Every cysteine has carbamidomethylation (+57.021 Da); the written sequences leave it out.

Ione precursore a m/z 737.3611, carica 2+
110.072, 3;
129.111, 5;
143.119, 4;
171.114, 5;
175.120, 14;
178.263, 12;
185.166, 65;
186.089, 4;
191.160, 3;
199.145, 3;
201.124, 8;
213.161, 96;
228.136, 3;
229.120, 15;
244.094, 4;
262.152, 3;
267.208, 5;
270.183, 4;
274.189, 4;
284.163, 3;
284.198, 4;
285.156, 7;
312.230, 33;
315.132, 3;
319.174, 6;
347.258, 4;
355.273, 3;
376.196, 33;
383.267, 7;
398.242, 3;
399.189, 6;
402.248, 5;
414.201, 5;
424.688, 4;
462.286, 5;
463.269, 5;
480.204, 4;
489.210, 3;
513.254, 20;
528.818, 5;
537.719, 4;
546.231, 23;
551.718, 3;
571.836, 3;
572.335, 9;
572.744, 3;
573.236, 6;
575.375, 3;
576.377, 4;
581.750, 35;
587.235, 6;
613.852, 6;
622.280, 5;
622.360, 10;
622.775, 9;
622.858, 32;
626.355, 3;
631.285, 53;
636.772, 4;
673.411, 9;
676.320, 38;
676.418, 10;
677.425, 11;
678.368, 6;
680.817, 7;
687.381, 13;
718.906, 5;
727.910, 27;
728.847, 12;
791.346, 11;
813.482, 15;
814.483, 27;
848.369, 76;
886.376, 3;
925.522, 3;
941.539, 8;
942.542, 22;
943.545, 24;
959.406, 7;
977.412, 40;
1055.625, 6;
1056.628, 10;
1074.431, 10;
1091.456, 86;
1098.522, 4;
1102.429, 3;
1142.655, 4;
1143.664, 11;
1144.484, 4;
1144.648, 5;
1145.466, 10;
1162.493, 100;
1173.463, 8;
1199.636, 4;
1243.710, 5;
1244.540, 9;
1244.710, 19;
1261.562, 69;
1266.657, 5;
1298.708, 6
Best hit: LVVANEGDYHGGSR, 0.99
Modifications: none
Elemental formula: C62H96N20O22
Precursor error: +4.6 ppm
Explained intensity: 68%
Bonds covered: 13 of 13
Peaks accounted for:
175.120 y1
262.152 y2
319.174 y3
376.196 y4
513.254 y5
676.320 y6
791.346 y7
848.369 y8
424.688 y8^2+
977.412 y9
489.210 y9^2+
1091.456 y10
546.231 y10^2+
1162.493 y11
581.750 y11^2+
1261.562 y12
631.285 y12^2+
680.817 y13^2+
213.161 b2
312.230 b3
383.267 b4
626.355 b6
1098.522 b10
959.406 y9-H2O
480.204 y9-H2O^2+
1074.431 y10-NH3
537.719 y10-NH3^2+
1144.484 y11-H2O
1145.466 y11-NH3
572.744 y11-H2O^2+
573.236 y11-NH3^2+
1244.540 y12-NH3
622.280 y12-H2O^2+
622.775 y12-NH3^2+
185.166 a2
355.273 a4
728.847 prec-NH3^2+
143.119 internal VA-CO
171.114 internal VA
186.089 internal AN
199.145 internal VV
244.094 internal NE
270.183 internal VVA
285.156 internal VAN
315.132 internal ANE
414.201 internal VANE
110.072 Imm-H

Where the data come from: Sample organism: Rhizobium etli CFN 42. Recorded for this sample: strain: CFN42; material: bacteroids from root nodules; setting: symbiosis with Phaseolus vulgaris; time: 18 days post-inoculation. The protease here was trypsin. The spectra come from LTQ, and fragmentation was by HCD.